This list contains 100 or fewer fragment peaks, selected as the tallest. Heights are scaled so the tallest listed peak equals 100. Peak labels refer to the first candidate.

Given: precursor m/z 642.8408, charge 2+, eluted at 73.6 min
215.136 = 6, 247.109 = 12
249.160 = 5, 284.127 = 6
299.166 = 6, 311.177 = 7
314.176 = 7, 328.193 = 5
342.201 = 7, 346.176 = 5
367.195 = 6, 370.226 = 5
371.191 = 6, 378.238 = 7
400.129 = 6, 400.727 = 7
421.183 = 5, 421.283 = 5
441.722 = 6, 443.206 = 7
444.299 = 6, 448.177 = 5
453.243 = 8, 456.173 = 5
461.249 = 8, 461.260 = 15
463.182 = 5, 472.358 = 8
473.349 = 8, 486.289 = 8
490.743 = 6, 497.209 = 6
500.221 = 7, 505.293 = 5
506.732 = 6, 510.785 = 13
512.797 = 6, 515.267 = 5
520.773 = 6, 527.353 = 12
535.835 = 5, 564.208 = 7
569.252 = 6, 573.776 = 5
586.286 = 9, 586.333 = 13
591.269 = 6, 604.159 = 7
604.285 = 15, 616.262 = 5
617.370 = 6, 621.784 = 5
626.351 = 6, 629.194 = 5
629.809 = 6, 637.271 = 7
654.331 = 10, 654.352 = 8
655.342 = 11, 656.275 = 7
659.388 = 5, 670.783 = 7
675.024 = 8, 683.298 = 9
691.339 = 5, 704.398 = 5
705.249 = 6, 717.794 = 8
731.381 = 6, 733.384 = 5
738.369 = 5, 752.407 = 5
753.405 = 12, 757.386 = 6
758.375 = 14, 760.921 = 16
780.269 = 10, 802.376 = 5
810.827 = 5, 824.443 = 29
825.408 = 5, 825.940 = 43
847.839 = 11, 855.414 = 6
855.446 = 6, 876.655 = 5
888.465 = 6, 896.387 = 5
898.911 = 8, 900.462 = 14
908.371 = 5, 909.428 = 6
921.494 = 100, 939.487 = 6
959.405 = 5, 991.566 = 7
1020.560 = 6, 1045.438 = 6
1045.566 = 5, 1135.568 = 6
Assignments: 247.109 -> b2-H2O; 346.176 -> b3-H2O; 453.243 -> int(PAVQG); 510.785 -> y9++; 654.331 -> y5; 753.405 -> y6; 824.443 -> y7; 921.494 -> y8; 1020.560 -> y9
Candidate: YTVPAVQGFFR, probability 0.99
Modified residues: none; Molecular formula: C62H89N15O15; Theoretical neutral mass: 1283.6663 Da; Precursor error: +0.6 ppm; Cleavages seen: 5 of 10; Peptide ends: one end was not made by the enzyme

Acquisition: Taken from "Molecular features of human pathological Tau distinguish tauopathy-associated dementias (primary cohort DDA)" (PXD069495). The sample analysed here came from Homo sapiens. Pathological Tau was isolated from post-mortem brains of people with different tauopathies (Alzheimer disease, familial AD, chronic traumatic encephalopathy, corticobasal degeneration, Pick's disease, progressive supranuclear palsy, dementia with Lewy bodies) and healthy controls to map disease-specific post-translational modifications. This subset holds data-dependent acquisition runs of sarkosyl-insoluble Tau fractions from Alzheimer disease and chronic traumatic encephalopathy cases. Recorded for this sample: material: cerebral cortex; clinical group: Alzheimer disease; extract: sarkosyl-insoluble fraction. The digest was prepared with trypsin. Mass spectrometer: timsTOF Pro.